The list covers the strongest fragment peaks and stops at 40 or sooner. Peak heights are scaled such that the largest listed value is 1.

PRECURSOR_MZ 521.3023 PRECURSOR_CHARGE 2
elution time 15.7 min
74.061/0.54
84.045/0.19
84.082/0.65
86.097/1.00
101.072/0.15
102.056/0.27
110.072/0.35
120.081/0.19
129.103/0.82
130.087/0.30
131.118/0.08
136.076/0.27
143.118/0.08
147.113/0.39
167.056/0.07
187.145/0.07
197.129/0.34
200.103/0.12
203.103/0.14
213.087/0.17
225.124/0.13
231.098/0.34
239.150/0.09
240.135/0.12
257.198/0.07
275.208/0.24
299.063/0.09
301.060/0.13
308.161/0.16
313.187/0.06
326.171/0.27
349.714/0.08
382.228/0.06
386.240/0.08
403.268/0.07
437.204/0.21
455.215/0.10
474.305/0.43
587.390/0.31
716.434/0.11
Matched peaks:
74.061: imm. T
84.045: a(1)+
84.082: imm. K-NH3
86.097: imm. L/I
101.072: imm. Q
102.056: imm. E
129.103: y(1)-H2O+
130.087: y(1)-NH3+
147.113: y(1)+
197.129: a(2)+
200.103: int(AQ)
203.103: int(TE-CO)
213.087: int(TE-H2O)
225.124: b(2)+
231.098: int(TE)
257.198: y(2)-H2O+
275.208: y(2)+
308.161: b(3)-H2O+
313.187: int(IAQ)
326.171: b(3)+
349.714: y(6)-H2O++
386.240: y(3)-NH3+
403.268: y(3)+
437.204: b(4)-H2O+
455.215: b(4)+
474.305: y(4)+
587.390: y(5)+
716.434: y(6)+
Call: (-17.03)-QLTEIAQKK (0.99)
Share of listed intensity explained: 83%; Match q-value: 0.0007; Source protein: Large ribosomal subunit protein uL11 (rplK, A0A0K2G9T3); Protein positions: 104-112; Species: Nitrospira moscoviensis; Neutral mass: 1040.590 Da; Residues the ladder does not order: Q1-L2

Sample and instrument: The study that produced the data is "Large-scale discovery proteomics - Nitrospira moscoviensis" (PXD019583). The sample analysed here came from Nitrospira moscoviensis. Experimental condition: strain: M-1; genome: NZ_CP011801.1; material: cells; medium: NOB mineral salts medium with nitrite; setting: membrane bioreactor, steady state; extract: membrane protein fraction (DDM solubilised). The digesting enzyme was trypsin. MS used: Q Exactive.